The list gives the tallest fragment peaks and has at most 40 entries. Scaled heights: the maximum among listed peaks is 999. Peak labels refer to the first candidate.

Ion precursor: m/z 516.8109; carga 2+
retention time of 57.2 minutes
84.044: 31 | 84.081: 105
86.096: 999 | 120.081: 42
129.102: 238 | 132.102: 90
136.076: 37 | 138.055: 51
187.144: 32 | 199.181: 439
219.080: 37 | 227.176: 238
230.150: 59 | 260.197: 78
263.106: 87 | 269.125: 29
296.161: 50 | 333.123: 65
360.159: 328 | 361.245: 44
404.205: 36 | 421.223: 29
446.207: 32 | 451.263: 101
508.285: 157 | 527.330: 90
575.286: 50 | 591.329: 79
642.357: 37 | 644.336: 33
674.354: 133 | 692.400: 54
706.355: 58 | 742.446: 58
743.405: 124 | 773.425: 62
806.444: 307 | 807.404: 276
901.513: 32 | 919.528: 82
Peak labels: 132.102 = y1 +I | 260.197 = y2 +K | 361.245 = y3 +T | 692.400 = y6 +AM(ox)I | 806.444 = y7 +N | 919.528 = y8 +L | 227.176 = b2 +IL | 773.425 = b7 | 901.513 = b8 +K | 451.263 = b8²⁺ | 742.446 = y7-CH4SO | 199.181 = a2 | 219.080 = int AM(ox) | 230.150 = int TK | 333.123 = int NAM(ox) | 446.207 = int LNAM(ox) | 84.081 = imm(K-NH3) | 86.096 = imm(L/I)
Sequence: ILNAM(ox)ITKI [secure]
Modified residues: oxidation on M5
Elemental formula: C46H85N11O13S
Calculated mass: 1031.6049 Da
Precursor error: +2.3 ppm
Backbone bonds with an ion: 6 of 8
Source protein: HAUS augmin-like complex subunit 3 (HAUS3, Q68CZ6)
Protein positions: 154-162
Observed mass: 1031.607 Da
Residues the ladder does not order: A4-I6

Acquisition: Species of origin: Homo sapiens. The sample: run type: fraction series; strain: SK-N-MC expressing HLA-A*02:01; material: cells; health: Ewing sarcoma; treatment: interferon gamma; dose: 100 IU/mL; time: 24 h; extract: HLA class I peptides (bb7.2 immunoprecipitation); fraction: 4. Take into account that no protease digestion was applied to these peptides. Instrument used: Orbitrap Fusion. Fragmentation used: HCD.